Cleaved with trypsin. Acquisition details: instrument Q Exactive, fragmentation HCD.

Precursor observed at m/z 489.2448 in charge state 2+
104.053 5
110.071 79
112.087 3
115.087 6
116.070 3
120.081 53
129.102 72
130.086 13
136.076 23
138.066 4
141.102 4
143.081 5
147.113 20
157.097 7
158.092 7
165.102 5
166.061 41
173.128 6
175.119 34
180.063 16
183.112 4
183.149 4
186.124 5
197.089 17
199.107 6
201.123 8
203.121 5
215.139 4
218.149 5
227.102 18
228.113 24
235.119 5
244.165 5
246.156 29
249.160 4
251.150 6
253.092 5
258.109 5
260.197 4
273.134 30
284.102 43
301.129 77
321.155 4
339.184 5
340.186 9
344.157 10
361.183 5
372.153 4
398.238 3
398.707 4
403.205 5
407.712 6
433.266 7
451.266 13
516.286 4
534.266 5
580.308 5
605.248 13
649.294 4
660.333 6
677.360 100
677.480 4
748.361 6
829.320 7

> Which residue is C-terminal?
R (arginine).

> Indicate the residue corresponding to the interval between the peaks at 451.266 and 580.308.
The residue mass of glutamate (E) is 129.043, which matches the gap of 129.042.

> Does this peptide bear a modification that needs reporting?
None.

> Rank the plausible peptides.
YHPELYR
Match probability: 0.95

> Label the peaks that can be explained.
mz,ion
110.071,Imm-H
112.087,Imm-R-NH3
136.076,Imm-Y
158.092,y1-NH3
175.119,y1
199.107,PE-CO internal
227.102,PE internal
235.119,HP internal
273.134,a2
301.129,b2
321.155,y2-NH3
339.184,y5^2
340.186,PEL internal
398.707,y6-H2O^2
407.712,y6^2
451.266,y3
580.308,y4
660.333,y5-NH3
677.360,y5